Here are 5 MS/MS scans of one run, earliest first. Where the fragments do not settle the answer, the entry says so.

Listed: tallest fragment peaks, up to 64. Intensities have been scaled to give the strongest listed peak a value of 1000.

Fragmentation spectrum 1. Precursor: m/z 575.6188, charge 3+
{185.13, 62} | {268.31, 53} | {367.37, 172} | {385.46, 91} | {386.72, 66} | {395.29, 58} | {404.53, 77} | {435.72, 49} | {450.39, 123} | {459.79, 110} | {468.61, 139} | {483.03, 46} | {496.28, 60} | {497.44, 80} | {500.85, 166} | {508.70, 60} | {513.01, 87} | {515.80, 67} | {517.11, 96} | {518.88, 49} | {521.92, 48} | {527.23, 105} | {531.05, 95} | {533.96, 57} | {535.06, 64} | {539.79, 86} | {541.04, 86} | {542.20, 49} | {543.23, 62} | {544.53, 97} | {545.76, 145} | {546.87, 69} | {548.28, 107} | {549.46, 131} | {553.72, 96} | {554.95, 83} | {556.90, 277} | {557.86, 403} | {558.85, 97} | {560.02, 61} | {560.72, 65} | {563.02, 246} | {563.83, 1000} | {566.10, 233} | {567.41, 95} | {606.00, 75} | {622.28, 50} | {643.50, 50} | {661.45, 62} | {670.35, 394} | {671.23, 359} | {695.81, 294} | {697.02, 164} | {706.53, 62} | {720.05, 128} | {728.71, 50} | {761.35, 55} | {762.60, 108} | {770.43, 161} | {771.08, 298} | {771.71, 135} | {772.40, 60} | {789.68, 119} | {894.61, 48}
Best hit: ALTVPELTQQM[+15.9949]FDSK via the M+1 peak
Chance of being right: 0.75
Lower-ranked matches: ALTVPELTQQ[+0.9840]M[+15.9949]FDSK, probability 0.10
Assignments, assuming the first: {"670.35": "y11++", "500.85": "y8++", "770.43": "y13++", "720.05": "y12++", "450.39": "y7++", "789.68": "b14++", "185.13": "b2", "496.28": "y4"}

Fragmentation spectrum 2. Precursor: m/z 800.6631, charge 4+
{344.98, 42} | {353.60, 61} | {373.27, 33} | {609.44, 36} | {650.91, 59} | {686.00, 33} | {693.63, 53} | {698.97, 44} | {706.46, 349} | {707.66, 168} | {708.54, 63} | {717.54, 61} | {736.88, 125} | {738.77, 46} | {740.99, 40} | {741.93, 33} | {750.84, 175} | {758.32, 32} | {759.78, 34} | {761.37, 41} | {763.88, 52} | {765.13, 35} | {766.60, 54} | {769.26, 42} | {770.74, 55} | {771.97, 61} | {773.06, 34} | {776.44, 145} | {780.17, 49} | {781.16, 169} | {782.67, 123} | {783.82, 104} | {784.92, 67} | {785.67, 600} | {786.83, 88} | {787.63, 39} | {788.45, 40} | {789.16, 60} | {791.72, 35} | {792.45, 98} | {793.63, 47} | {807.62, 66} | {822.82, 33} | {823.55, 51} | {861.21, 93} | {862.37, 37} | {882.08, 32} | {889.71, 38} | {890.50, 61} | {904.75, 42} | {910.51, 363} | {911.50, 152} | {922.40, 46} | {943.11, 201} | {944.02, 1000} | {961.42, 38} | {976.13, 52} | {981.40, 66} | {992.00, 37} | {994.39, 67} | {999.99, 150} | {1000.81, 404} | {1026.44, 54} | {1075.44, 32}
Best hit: not identified

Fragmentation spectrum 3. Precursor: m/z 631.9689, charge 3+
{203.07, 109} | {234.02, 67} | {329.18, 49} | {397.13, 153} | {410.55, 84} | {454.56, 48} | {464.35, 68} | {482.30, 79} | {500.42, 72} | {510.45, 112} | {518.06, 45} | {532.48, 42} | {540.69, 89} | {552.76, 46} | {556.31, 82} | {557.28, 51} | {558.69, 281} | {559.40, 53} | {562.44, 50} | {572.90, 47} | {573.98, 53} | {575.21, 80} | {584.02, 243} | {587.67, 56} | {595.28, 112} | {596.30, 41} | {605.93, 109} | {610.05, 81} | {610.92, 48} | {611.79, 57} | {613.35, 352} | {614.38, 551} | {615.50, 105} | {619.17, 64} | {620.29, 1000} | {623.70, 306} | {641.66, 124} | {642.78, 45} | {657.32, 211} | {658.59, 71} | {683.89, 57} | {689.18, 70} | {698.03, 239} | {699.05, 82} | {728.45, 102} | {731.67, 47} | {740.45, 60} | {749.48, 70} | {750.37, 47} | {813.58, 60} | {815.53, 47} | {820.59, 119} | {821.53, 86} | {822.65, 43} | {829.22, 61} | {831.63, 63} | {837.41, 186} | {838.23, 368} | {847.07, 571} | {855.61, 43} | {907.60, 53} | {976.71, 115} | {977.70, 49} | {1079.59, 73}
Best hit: DTAP[+15.9949]VLDSDGSYFIYSK
Chance of being right: 0.70
Lower-ranked matches: n/a
Assignments: {"613.35": "b6", "584.02": "y10++", "698.03": "y12++", "657.32": "y5", "397.13": "y3", "641.66": "y11++", "820.59": "y6", "595.28": "b6-H2O", "510.45": "y4", "728.45": "b7", "540.69": "y9++", "482.30": "b5-H2O", "1079.59": "y9", "500.42": "b5", "749.48": "b14++", "907.60": "y7", "815.53": "b8", "596.30": "b6-H2O iso1"}

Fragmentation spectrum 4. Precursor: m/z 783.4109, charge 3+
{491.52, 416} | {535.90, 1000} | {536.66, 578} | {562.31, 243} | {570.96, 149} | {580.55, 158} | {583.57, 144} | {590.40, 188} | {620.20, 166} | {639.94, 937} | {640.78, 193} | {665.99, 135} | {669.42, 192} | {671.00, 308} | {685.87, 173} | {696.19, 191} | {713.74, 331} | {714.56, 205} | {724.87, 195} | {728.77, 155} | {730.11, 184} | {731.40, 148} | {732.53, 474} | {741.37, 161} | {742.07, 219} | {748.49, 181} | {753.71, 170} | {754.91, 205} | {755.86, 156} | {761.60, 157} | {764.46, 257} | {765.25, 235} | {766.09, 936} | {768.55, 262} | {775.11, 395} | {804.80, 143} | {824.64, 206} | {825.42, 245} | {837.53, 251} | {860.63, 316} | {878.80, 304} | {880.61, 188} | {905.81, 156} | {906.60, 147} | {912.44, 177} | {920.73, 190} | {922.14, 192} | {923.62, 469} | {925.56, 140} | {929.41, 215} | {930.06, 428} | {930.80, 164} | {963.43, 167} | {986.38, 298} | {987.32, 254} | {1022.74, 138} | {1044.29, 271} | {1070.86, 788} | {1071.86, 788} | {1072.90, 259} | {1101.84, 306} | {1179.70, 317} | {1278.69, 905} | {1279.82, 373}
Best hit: NFYGGN[+0.9840]GIVGAQVPLGAGIALAC[+57.0215]K
Chance of being right: 0.75
Lower-ranked matches: N[+0.9840]FYGGNGIVGAQVPLGAGIALAC[+57.0215]K, probability 0.10
The fragments leave the site open.
Assignments, assuming the first: {"535.90": "y11++", "639.94": "b13++", "1278.69": "b13", "1070.86": "y11", "732.53": "y7", "923.62": "b9", "491.52": "y4", "1279.82": "b13 iso1", "713.74": "y15++", "1179.70": "b12", "860.63": "y9", "1101.84": "b23++", "986.38": "b21++", "1044.29": "y22++", "837.53": "b18++", "562.31": "y5", "824.64": "b8", "920.73": "b20-H2O++", "590.40": "b12++", "905.81": "y19++"}

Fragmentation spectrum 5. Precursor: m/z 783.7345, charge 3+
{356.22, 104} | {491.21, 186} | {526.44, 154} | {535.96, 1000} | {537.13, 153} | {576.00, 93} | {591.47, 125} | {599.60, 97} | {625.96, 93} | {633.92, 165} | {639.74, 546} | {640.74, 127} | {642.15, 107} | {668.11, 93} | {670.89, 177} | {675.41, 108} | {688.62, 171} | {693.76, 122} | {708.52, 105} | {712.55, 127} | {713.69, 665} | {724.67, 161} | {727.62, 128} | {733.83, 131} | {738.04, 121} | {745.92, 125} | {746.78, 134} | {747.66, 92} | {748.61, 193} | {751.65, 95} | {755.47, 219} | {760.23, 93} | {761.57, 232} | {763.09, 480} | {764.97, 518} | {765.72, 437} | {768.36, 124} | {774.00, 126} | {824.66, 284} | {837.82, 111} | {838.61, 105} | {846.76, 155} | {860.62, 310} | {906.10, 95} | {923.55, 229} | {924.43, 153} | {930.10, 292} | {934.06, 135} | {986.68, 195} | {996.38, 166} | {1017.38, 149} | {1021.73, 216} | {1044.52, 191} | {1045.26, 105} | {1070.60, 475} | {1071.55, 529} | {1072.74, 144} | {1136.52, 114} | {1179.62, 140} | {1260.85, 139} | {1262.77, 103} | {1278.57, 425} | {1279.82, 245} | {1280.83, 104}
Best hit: NFYGGN[+0.9840]GIVGAQ[+0.9840]VPLGAGIALAC[+57.0215]K
Chance of being right: 0.40
Lower-ranked matches: NFYGGN[+0.9840]GIVGAQVPLGAGIALAC[+57.0215]K via the M+1 peak, probability 0.35; N[+0.9840]FYGGN[+0.9840]GIVGAQVPLGAGIALAC[+57.0215]K, probability 0.10
Assignments, assuming the first: {"535.96": "y11++", "713.69": "y15++", "764.97": "b16-H2O++", "1070.60": "y11", "860.62": "y9", "930.10": "b20++", "824.66": "b8", "923.55": "b9", "986.68": "b21++", "1044.52": "y22++", "924.43": "b9 iso1", "774.00": "b16++", "675.41": "y6", "906.10": "y19++"}

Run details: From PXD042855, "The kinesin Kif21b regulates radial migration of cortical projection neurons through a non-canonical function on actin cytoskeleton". This sample is of Mus musculus origin. Kif21b or control IgG immunoprecipitation from E18 cortex lysate, TCA precipitation, reduction/alkylation, Lys-C/trypsin digestion, C18 desalting; nano-LC C18 90 min gradient, positive DDA top20 CID, injected in triplicate. Sample details: material: brain cortex; time: embryonic day 18. Proteolysis was carried out with trypsin. Instrument and fragmentation method: Orbitrap Exploris 480, CID. Fragment m/z values are accurate only to about 0.5.